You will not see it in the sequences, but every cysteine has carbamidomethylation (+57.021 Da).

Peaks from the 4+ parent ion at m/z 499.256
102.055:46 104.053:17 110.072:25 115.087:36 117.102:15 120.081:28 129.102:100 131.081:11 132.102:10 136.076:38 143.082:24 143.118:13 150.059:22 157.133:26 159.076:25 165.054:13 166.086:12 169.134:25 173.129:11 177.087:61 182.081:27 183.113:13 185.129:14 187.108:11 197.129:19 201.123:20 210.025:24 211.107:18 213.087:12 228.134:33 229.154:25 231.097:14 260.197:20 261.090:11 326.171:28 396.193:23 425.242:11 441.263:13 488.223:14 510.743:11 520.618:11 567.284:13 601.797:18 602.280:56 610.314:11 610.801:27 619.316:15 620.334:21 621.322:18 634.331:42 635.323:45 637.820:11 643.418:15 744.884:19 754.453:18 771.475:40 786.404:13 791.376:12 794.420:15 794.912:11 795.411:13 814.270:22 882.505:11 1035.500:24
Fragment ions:
imm(E): 102.055
imm(M): 104.053
imm(H): 110.072
a2+: 115.087
b2+: 143.082
y2-H2O+: 159.076
y2+: 177.087
b8++: 396.193
b14++: 744.884
b8+: 791.376
b15++: 794.420
b10+: 1035.500
Top hit: AAGNKPDHMIKPVEVTESA
ID confidence: 0.90
Modified residues: none | Share of listed intensity explained: 23% | Cleavages seen: 6 of 18 | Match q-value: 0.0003 | Measured neutral mass: 1992.995 Da

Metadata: Sample source (organism): Homo sapiens. Recorded for this sample: material: prefrontal cortex, sarkosyl-insoluble filament extract; clinical group: FTLD-TDP type C; extract: sarkosyl-insoluble, chymotrypsin digest; fraction: 2. Digested with chymotrypsin. Fragmentation: HCD; instrument: Q Exactive Plus.